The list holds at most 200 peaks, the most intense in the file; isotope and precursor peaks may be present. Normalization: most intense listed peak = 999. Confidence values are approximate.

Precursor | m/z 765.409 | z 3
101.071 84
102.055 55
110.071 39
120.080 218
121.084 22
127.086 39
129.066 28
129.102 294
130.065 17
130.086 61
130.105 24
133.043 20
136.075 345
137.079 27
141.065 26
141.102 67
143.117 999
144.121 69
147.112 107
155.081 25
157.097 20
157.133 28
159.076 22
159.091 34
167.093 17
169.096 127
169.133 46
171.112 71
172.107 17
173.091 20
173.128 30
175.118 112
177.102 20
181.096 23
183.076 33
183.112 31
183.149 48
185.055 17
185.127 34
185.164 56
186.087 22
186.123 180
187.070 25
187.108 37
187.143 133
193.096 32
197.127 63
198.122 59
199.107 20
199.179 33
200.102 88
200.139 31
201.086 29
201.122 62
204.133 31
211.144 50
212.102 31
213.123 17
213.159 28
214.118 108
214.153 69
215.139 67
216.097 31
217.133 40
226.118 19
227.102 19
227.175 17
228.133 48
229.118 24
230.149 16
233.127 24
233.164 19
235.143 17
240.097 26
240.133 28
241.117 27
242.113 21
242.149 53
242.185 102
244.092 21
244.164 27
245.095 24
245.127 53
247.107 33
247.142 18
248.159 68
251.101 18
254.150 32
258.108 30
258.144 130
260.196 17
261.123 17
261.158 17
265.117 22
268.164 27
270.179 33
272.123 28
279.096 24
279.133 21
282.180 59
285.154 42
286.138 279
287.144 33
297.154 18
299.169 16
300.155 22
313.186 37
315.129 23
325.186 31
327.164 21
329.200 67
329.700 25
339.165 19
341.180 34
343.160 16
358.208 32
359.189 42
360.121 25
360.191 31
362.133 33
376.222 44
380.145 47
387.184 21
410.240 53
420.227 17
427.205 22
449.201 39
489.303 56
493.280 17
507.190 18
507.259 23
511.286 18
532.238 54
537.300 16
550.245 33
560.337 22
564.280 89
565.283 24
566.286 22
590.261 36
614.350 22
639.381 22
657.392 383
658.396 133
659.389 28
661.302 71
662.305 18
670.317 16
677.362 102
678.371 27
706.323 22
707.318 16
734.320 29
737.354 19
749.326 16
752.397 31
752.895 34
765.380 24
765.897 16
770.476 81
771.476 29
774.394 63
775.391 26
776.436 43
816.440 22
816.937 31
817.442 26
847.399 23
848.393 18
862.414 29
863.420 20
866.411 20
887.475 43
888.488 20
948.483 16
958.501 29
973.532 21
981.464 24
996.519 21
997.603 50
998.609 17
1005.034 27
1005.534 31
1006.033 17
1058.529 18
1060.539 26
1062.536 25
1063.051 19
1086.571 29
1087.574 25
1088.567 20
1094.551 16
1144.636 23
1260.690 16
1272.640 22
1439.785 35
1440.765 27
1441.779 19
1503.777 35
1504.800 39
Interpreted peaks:
147.112 → y(1)
248.159 → y(2)
376.222 → y(3)
489.303 → y(4)
560.337 → y(5)
657.392 → y(6)
329.200 → y(6)^2
770.476 → y(7)
997.603 → y(10)
1503.777 → y(14)
752.397 → y(14)^2
816.440 → y(15)^2
1005.034 → y(18)^2
1062.536 → y(19)^2
171.112 → b(1)
286.138 → b(2)
449.201 → b(3)
550.245 → b(4)
706.323 → b(12)^2
129.102 → y(1)-H2O
130.086 → y(1)-NH3
230.149 → y(2)-H2O
358.208 → y(3)-H2O
359.189 → y(3)-NH3
639.381 → y(6)-H2O
1439.785 → y(14)-CH4SO
996.519 → y(18)-NH3^2
532.238 → b(4)-H2O
774.394 → b(6)-NH3
143.117 → a(1)
258.144 → a(2)
141.102 → int. PA-CO
157.133 → int. AL-CO
169.096 → int. PA
183.149 → int. IP-CO
185.127 → int. AL
187.143 → int. TL-CO
197.127 → int. TL-H2O
199.179 → int. II-CO
211.144 → int. IP
214.153 → int. LQ-CO
215.139 → int. TL
227.175 → int. II
228.133 → int. GGI
242.149 → int. LQ
242.185 → int. LK
245.095 → int. PM[Oxidation]
247.107 → int. YT-H2O
251.101 → int. DY-CO
265.117 → int. YT
279.096 → int. DY
282.180 → int. IPA
313.186 → int. ALQ
360.121 → int. PM[Oxidation]D
362.133 → int. DYT-H2O
380.145 → int. DYT
410.240 → int. PALQ
507.190 → int. PM[Oxidation]DF
511.286 → int. PALQT
101.071 → imm. Q
120.080 → imm. F
136.075 → imm. Y
121.084 → imm. F iso1
130.105 → y(1)-H2O iso1
137.079 → imm. Y iso1
144.121 → a(1) iso1
287.144 → b(2) iso1
329.700 → y(6)^2 iso1
658.396 → y(6) iso1
752.895 → y(14)^2 iso1
771.476 → y(7) iso1
775.391 → b(6)-NH3 iso1
816.937 → y(15)^2 iso1
817.442 → y(15)^2 iso2
998.609 → y(10) iso1
1005.534 → y(18)^2 iso1
1006.033 → y(18)^2 iso2
Peptide: [Carbamidomethyl]-LDYTLKPM[Oxidation]DFGGIIPALQTK (very likely, 85%)
Modifications: carbamidomethylation on the N-terminus and oxidation on M8 | Intensity explained: 61% | Bonds covered: 15 of 19 | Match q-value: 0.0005 | Residues whose order the peaks leave open: P7-F10

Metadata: Peptides were generated by digestion with trypsin. Acquired on Q Exactive HF with HCD.